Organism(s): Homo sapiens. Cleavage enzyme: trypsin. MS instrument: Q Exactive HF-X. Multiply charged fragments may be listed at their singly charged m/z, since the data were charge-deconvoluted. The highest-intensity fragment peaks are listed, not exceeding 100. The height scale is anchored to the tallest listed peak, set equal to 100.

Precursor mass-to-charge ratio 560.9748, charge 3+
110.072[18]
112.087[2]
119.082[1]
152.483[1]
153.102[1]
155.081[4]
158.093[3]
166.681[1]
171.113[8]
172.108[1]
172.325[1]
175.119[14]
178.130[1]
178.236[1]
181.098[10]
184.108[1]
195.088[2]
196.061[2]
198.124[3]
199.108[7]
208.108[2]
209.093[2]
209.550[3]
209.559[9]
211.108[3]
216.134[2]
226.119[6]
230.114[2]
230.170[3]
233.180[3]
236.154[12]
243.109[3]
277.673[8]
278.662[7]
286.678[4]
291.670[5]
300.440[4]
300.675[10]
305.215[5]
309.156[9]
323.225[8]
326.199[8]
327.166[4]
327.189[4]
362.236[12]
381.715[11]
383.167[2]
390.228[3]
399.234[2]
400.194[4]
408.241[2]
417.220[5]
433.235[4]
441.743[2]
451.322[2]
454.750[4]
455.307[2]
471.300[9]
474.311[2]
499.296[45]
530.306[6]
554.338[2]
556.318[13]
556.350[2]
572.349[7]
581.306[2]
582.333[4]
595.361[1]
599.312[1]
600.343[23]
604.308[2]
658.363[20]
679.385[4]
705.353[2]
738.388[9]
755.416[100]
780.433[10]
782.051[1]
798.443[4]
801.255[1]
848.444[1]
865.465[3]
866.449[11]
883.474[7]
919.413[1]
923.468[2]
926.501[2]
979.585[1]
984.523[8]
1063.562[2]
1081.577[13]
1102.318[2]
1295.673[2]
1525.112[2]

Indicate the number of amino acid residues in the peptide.
The peptide has 13 residues.

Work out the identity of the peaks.
175.119 [y1+ +R] | 417.220 [y3+ +NQ] | 530.306 [y4+ +L] | 658.363 [y6+ +GA] | 755.416 [y7+ +P] | 883.474 [y8+ +Q] | 984.523 [y9+ +T] | 1081.577 [y10+ +P] | 362.236 [b1+ +(+304.21)-G] | 499.296 [b2+ +H] | 600.343 [b3+ +T] | 300.675 [b3++] | 798.443 [b5+ +PT] | 926.501 [b6+ +Q] | 158.093 [y1-NH3+] | 400.194 [y3-NH3+] | 738.388 [y7-NH3+] | 866.449 [y8-NH3+] | 582.333 [b3-H2O+] | 291.670 [b3-H2O++] | 679.385 [b4-H2O+] | 780.433 [b5-H2O+] | 454.750 [b6-H2O++] | 471.300 [a2+] | 572.349 [a3+] | 155.081 [internal-PG] | 171.113 [internal-TP-CO] | 181.098 [internal-TP-H2O] | 198.124 [internal-QP-CO] | 199.108 [internal-TP] | 226.119 [internal-QP] | 230.114 [internal-TQ] | 243.109 [internal-NQ] | 309.156 [internal-PTQ-H2O] | 327.166 [internal-PTQ] | 581.306 [internal-PGALNQ] | 110.072 [immonium H] | 112.087 [immonium R-NH3] | 305.215 [intact tag]

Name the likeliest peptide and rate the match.
(+304.21)-GHTPTQPGALNQR
How sure: very strong

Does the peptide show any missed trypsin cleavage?
No.

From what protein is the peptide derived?
Basement membrane-specific heparan sulfate proteoglycan core protein (HSPG2, P98160), residues 648 to 660.

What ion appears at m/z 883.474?
The signal at m/z 883.474 corresponds to y8+, namely the last 8 residues (QPGALNQR), charge 1+.